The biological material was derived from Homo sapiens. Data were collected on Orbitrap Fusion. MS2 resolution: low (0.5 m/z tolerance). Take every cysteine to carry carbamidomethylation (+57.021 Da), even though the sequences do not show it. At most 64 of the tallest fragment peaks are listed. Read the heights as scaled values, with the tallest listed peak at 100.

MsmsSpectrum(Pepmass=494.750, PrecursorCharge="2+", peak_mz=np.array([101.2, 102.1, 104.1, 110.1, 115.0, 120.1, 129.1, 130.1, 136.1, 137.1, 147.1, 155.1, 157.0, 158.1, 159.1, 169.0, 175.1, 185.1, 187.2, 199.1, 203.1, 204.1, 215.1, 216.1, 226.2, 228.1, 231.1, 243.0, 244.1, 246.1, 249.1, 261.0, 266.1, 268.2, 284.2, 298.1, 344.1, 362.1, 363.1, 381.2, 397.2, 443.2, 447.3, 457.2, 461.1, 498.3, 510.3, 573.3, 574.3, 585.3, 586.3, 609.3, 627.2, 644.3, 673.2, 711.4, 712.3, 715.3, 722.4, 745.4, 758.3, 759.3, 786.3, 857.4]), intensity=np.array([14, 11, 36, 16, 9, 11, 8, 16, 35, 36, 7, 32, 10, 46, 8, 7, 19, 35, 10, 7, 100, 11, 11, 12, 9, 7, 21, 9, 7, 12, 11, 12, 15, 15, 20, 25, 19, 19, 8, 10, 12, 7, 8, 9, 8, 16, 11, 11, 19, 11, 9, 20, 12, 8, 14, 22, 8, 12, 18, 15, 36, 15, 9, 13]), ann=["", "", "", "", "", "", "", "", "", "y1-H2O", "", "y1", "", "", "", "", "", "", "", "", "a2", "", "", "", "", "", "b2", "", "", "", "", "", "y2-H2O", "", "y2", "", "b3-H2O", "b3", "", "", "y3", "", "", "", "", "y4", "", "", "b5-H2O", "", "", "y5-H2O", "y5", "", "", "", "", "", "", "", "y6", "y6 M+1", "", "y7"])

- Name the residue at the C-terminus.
  Lysine, symbol K.

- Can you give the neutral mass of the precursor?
  Result 987.485 Da; calc: (m/z − 1.00728) × 2.

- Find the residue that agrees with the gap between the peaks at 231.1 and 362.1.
  Taking the difference yields 131.0, in agreement with methionine (M), residue mass 131.0.

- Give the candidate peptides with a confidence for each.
  MVMETIEK[+8.0142] (very high, 99%)

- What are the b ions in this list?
  b2 and b3.